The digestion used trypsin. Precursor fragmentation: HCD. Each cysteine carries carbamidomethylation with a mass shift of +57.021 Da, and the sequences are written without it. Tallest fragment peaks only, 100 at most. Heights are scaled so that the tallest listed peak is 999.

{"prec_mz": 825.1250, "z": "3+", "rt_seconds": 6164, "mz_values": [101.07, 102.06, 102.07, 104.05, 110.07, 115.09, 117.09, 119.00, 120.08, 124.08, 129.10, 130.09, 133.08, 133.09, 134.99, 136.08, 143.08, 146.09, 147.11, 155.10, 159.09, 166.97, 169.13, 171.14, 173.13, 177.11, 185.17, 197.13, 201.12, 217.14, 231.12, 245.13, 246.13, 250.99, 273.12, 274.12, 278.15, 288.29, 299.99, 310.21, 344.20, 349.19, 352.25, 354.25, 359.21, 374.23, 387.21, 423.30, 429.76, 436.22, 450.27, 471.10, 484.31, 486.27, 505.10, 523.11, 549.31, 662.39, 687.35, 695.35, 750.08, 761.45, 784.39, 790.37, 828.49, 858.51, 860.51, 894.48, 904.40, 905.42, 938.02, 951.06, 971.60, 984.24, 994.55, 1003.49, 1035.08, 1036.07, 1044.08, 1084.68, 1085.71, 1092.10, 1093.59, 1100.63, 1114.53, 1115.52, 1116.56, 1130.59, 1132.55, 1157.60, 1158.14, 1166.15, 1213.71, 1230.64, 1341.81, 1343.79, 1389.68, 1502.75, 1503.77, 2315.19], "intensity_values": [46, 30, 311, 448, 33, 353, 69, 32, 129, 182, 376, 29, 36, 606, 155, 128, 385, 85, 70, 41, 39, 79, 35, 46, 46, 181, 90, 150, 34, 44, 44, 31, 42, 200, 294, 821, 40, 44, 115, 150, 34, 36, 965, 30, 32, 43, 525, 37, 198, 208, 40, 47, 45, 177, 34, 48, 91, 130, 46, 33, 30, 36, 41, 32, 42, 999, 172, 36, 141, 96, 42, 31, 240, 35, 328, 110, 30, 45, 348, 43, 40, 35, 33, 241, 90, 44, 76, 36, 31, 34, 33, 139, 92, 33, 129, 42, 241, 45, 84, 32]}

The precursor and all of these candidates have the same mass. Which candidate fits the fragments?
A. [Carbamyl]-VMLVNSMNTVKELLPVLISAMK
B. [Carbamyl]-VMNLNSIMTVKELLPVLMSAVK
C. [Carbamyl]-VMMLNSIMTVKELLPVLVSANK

Best fit: A
A count of matched b and y ions gives 27 for A, 5 for B and 5 for C.

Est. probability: 99%
Peak annotations: imm E at 102.06; imm M at 104.05; a1 at 115.09; y1-H2O at 129.10; y1-NH3 at 130.09; b1 at 143.08; y1 at 147.11; int PV-CO at 169.13; int TV-CO at 173.13; int PV at 197.13; int TV at 201.12; int ML-CO at 217.14; int ML at 245.13; a2 at 246.13; b2 at 274.12; y2 at 278.15; int LPV at 310.21; int MLV at 344.20; y3 at 349.19; a3 at 359.21; b3 at 387.21; int LLPV at 423.30; y8++ at 429.76; y4 at 436.22; int KELL at 484.31; b4 at 486.27; y5 at 549.31; y6 at 662.39; b6 at 687.35; b12++ at 695.35; y7 at 761.45; y15++ at 828.49; y8 at 858.51; y9 at 971.60; y18++ at 994.55; y19-H2O++ at 1035.08; y19++ at 1044.08; y10 at 1084.68; y20-NH3++ at 1092.10; y20++ at 1100.63; b10-H2O at 1114.53; b10-NH3 at 1115.52; b10 at 1132.55; y21++ at 1166.15; y11 at 1213.71; y12 at 1341.81; b12 at 1389.68; b13 at 1502.75